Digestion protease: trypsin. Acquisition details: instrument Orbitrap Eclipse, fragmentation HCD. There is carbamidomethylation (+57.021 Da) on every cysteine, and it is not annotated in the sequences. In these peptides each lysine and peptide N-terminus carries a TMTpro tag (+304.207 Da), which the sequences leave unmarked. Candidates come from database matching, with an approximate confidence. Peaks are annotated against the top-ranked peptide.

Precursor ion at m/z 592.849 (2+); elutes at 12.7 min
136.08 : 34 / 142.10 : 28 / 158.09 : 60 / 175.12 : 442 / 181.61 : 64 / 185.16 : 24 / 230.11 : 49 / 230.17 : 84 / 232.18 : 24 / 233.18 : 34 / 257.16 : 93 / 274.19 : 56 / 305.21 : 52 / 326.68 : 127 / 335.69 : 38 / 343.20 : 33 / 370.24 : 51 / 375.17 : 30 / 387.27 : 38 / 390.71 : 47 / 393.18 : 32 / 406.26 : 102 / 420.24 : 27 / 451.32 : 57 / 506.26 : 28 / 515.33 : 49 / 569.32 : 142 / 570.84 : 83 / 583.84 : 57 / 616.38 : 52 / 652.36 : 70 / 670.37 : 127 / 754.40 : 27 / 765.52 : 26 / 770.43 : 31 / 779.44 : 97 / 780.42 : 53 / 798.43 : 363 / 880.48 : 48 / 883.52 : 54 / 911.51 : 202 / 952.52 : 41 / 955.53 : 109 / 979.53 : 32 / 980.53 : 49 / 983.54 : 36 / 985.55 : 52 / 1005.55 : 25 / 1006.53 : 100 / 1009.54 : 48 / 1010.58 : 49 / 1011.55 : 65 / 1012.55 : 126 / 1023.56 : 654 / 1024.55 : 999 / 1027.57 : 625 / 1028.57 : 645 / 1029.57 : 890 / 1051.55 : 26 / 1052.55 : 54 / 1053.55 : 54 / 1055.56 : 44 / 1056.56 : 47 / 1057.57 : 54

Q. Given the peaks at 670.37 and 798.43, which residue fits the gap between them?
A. The two peaks differ by 128.06; this matches glutamine (Q), residue mass 128.06.

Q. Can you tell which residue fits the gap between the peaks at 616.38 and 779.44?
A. For a gap of 163.06, the match is tyrosine (Y), with residue mass 163.06.

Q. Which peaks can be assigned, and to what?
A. 136.08 is Imm-Y; 158.09 is y1-NH3; 175.12 is y1; 257.16 is y2-NH3; 274.19 is y2; 305.21 is whole tag; 343.20 is TQL internal; 370.24 is y3-NH3; 375.17 is YTQ-H2O internal; 387.27 is y3; 393.18 is YTQ internal; 406.26 is b1; 506.26 is YTQL internal; 515.33 is y4; 569.32 is b2; 583.84 is precursor-H2O++; 616.38 is y5; 652.36 is b3-H2O; 670.37 is b3; 770.43 is a4; 779.44 is y6; 780.42 is b4-H2O; 798.43 is b4; 883.52 is a5; 911.51 is b5; 1010.58 is b6

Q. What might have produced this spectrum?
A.
1. TYTQLVR (99%)

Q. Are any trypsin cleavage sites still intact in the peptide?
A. None were missed.

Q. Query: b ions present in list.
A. b1, b2, b3, b4, b5 and b6.